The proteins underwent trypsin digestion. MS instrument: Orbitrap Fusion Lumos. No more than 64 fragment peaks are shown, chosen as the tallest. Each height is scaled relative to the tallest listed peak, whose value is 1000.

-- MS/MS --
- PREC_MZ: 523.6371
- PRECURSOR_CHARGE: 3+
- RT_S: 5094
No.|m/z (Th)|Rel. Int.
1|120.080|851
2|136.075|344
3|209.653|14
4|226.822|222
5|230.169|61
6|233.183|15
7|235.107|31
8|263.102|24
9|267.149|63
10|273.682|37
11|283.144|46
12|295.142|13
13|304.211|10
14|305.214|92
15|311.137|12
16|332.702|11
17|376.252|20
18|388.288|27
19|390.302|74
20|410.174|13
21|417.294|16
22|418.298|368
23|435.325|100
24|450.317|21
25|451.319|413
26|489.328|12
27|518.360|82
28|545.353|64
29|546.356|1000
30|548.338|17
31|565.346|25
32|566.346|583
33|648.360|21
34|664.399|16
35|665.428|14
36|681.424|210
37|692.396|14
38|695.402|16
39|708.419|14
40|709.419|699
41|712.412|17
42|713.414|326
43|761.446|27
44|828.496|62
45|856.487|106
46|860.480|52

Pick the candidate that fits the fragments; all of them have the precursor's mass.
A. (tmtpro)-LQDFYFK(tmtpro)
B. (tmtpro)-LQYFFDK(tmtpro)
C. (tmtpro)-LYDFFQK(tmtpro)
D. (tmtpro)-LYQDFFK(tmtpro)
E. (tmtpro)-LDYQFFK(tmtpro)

(tmtpro)-LQYFFDK(tmtpro) (B).

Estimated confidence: 99%
What each peak is: imm. F at 120.080; imm. Y at 136.075; internal-FD-CO at 235.107; internal-FD at 263.102; internal-FF-CO at 267.149; internal-YF-CO at 283.144; internal-FF at 295.142; intact tag at 305.214; internal-YF at 311.137; a1 at 390.302; internal-FFD at 410.174; b1 at 418.298; y1 at 451.319; a2 at 518.360; b2 at 546.356; y2-H2O at 548.338; y2 at 566.346; a3 at 681.424; b3-NH3 at 692.396; y3-H2O at 695.402; b3 at 709.419; y3 at 713.414; a4 at 828.496; b4 at 856.487; y4 at 860.480